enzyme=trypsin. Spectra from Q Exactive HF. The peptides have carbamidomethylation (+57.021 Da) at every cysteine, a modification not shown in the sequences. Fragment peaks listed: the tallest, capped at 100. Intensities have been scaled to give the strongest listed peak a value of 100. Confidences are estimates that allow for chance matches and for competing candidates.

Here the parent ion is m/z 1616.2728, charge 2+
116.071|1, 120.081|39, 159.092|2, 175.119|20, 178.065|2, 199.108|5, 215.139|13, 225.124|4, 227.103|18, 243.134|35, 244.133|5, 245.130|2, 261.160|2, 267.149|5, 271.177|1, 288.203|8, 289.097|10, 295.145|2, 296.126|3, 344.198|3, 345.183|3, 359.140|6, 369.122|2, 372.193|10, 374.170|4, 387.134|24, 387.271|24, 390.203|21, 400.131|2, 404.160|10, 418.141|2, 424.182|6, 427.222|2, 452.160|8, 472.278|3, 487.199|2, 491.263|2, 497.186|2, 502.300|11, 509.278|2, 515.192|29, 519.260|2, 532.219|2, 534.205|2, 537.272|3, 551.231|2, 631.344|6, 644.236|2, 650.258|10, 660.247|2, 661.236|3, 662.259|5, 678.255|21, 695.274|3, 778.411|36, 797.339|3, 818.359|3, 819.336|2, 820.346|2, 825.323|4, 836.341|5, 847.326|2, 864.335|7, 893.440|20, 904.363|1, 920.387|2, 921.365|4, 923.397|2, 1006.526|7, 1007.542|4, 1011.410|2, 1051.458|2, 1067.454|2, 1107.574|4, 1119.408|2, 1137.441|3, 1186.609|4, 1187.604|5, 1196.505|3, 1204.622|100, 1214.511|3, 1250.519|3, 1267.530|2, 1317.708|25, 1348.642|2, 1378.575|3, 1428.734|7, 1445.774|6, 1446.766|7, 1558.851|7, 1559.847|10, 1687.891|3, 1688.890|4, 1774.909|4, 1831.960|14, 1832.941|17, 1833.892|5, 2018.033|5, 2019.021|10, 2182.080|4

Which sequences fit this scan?
ELFFPECQYWGSELQLPTLDFEDVLR (99%)

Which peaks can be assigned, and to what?
175.119 y1, 288.203 y2, 387.271 y3, 502.300 y4, 631.344 y5, 778.411 y6, 893.440 y7, 1006.526 y8, 1107.574 y9, 1204.622 y10, 1317.708 y11, 1445.774 y12, 1558.851 y13, 1687.891 y14, 1774.909 y15, 1831.960 y16, 2018.033 y17, 243.134 b2, 390.203 b3, 537.272 b4, 923.397 b7, 1051.458 b8, 1214.511 b9, 271.177 y2-NH3, 1186.609 y10-H2O, 1187.604 y10-NH3, 1428.734 y12-NH3, 225.124 b2-H2O, 372.193 b3-H2O, 519.260 b4-H2O, 1196.505 b9-H2O, 215.139 a2, 509.278 a4, 199.108 int(PT), 227.103 int(PE), 245.130 int(FP), 261.160 int(LF), 267.149 int(FF-CO), 289.097 int(CQ), 295.145 int(FF), 369.122 int(PEC-H2O), 374.170 int(FPE), 387.134 int(PEC), 400.131 int(ECQ-H2O), 418.141 int(ECQ), 427.222 int(PTLD), 452.160 int(CQY), 515.192 int(PECQ), 534.205 int(FPEC), 678.255 int(PECQY), 864.335 int(PECQYW), 120.081 immonium F, 159.092 immonium W, 1446.766 y12 isotope, 1559.847 y13 isotope, 1688.890 y14 isotope, 2019.021 y17 isotope